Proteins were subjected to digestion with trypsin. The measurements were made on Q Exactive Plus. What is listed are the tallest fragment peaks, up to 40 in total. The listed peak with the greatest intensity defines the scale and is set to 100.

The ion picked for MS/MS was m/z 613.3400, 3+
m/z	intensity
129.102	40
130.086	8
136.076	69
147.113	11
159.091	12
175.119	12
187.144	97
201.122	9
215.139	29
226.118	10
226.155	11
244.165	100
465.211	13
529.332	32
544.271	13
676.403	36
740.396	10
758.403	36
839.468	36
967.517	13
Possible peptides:
  TLDKVNSLQYFATLPK - 99%
PTMs: none
Calculated monoisotopic mass: 1836.9985 Da
Mass error: -0.2 ppm
Bonds covered: 8 of 15
Protein match: Secreted acid phosphatase, putative (PBANKA_0819000, A0A509AIN2)
Taxon: Plasmodium berghei
Residues whose order the peaks leave open: T1-L2, D3-S7, A12-L14
Assigned peaks:
y1-H2O 129.10
y1-NH3 130.09
imm Y 136.08
y1 147.11
a2 187.14
SL internal 201.12
b2 215.14
y2-H2O 226.16
y2 244.17
y5 529.33
y6 676.40
b7-H2O 740.40
b7 758.40
y7 839.47
y8 967.52